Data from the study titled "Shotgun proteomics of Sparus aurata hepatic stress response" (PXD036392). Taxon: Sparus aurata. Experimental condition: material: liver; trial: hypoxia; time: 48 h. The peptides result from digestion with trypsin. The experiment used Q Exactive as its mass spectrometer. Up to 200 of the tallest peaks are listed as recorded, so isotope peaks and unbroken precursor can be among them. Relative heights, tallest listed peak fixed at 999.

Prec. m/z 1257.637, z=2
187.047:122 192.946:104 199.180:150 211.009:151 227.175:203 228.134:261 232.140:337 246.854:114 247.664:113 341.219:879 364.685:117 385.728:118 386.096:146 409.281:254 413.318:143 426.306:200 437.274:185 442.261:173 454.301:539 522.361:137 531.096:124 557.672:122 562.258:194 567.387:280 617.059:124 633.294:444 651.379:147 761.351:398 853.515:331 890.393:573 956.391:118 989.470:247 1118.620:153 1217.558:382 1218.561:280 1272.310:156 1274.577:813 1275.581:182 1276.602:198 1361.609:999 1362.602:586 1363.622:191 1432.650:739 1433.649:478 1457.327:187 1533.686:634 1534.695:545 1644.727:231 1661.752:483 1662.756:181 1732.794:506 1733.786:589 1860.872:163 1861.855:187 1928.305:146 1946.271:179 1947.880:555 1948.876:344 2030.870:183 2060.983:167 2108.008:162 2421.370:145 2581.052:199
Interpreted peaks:
199.180 a2
227.175 b2
228.134 int. LN
232.140 y2
341.219 b3
426.306 a4
437.274 b4-NH3
454.301 b4
562.258 y5
567.387 b5
633.294 y6
761.351 y7
853.515 b8
890.393 y8
989.470 y9
1217.558 y11
1218.561 y11 M+1
1274.577 y12
1275.581 y12 M+1
1361.609 y13
1362.602 y13 M+1
1432.650 y14
1433.649 y14 M+1
1533.686 y15
1534.695 y15 M+1
1644.727 y16-NH3
1661.752 y16
1662.756 y16 M+1
1732.794 y17
1733.786 y17 M+1
1947.880 y19
1948.876 y19 M+1
2060.983 y20
Top hit: LLNLLSQAQTASGPMVEQASQDGR
Reliability: 99%
Not ruled out: none
Explained intensity: 75%; Bond coverage: 17 of 23; Protein: Apolipoprotein A-II (apoa2, A0A671WM58); Location: 77-100; Organism: Sparus aurata; Neutral mass: 2513.259 Da; Residues the ladder does not order: S6-Q7, P14-M15, S20-D22, G23-R24